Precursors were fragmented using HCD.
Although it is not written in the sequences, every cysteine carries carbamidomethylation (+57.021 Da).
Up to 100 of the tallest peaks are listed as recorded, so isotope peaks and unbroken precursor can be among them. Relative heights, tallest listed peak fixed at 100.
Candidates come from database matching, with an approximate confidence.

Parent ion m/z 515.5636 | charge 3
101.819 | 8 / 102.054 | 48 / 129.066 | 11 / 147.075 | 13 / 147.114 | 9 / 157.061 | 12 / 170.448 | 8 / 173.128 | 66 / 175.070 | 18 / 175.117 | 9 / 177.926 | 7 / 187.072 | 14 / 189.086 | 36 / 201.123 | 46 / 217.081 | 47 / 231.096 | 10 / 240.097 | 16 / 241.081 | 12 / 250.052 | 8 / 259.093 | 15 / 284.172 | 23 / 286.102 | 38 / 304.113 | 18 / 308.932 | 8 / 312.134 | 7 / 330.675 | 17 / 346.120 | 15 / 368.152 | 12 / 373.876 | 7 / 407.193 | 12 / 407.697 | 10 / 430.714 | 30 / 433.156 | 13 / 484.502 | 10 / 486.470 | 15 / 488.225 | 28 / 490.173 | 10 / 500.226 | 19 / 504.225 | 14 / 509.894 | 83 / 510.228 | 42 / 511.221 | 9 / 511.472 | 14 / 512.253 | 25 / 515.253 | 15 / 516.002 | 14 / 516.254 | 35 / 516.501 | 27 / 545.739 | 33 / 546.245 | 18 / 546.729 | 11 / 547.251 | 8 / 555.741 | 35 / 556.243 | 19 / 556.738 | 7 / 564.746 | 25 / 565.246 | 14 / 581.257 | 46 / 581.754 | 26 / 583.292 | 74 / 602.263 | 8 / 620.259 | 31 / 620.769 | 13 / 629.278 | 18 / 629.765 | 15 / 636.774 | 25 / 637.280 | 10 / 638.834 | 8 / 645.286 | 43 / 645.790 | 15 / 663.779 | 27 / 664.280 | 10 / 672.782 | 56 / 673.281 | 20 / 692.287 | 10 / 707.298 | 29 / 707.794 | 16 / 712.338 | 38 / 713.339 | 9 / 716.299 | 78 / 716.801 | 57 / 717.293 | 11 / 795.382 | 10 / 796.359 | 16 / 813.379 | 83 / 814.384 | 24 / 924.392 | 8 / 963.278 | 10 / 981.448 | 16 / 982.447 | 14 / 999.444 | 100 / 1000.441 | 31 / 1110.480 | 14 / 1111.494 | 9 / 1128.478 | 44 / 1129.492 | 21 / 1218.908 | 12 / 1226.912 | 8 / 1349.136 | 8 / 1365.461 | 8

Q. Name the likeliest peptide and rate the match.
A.
1) ISSEEGETEANNHK - 99%

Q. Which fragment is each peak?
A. 999.444 y9, 813.379 y7, 509.894 prec-17^3+, 716.299 y13^2+, 583.292 y5, 173.128 a2, 716.801 y13^2+ M+1, 672.782 y12^2+, 102.054 imm E, 217.081 internal-SE, 201.123 b2, 1128.478 y10, 510.228 prec-17^3+ M+1, 712.338 y6, 286.102 internal-SSE-18, 189.086 internal-SE-28, 555.741 y10-18^2+, 1000.441 y9 M+1, 620.259 y11-18^2+, 707.298 y13-18^2+, 663.779 y12-18^2+, 512.253 y4, 564.746 y10^2+, 814.384 y7 M+1, 284.172 y2, 673.281 y12^2+ M+1, 500.226 y9^2+, 556.243 y10-18^2+ M+1, 304.113 internal-SSE, 175.070 internal-SS, 707.794 y13-18^2+ M+1, 796.359 y7-17, 346.120 internal-SEE, 259.093 internal-EE, 187.072 internal-EG, 1110.480 y10-18, 565.246 y10^2+ M+1, 147.075 internal-SS-28, 433.156 internal-SSEE, 407.193 y7^2+, 157.061 internal-SS-18, 241.081 internal-EE-18, 407.697 y7^2+ M+1, 231.096 internal-ET, 664.280 y12-18^2+ M+1, 713.339 y6 M+1, 147.114 y1